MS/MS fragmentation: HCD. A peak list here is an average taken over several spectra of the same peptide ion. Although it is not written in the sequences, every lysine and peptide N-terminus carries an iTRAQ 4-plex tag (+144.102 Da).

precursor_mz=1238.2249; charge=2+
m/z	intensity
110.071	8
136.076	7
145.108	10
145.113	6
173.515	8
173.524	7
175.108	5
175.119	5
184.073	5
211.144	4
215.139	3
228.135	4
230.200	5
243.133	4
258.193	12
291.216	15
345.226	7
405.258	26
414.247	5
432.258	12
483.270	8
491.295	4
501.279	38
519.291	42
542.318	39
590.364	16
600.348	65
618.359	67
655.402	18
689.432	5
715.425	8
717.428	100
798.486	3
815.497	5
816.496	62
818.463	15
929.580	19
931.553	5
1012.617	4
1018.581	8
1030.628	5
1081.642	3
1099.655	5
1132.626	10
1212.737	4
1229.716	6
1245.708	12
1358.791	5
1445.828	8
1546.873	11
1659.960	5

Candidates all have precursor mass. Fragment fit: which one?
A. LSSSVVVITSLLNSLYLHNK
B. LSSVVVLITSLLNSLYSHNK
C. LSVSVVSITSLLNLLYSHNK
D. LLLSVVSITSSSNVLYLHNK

The answer is A.

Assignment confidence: 0.99
Assigned peaks: [(110.071, "imm(H)"), (136.076, "imm(Y)"), (145.108, "whole tag"), (215.139, "internal-IT"), (228.135, "internal-LN"), (230.200, "a_1+"), (258.193, "b_1+"), (291.216, "y_1+"), (345.226, "b_2+"), (405.258, "y_2+"), (414.247, "b_3-H2O+"), (432.258, "b_3+"), (491.295, "a_4+"), (501.279, "b_4-H2O+"), (519.291, "b_4+"), (542.318, "y_3+"), (590.364, "a_5+"), (600.348, "b_5-H2O+"), (618.359, "b_5+"), (655.402, "y_4+"), (689.432, "a_6+"), (717.428, "b_6+"), (798.486, "b_7-H2O+"), (816.496, "b_7+"), (818.463, "y_5+"), (929.580, "b_8+"), (931.553, "y_6+"), (1012.617, "b_9-H2O+"), (1018.581, "y_7+"), (1030.628, "b_9+"), (1099.655, "b_10-H2O+"), (1132.626, "y_8+"), (1212.737, "b_11-H2O+"), (1229.716, "precursor-NH3++"), (1245.708, "y_9+"), (1358.791, "y_10+"), (1445.828, "y_11+"), (1546.873, "y_12+"), (1659.960, "y_13+")]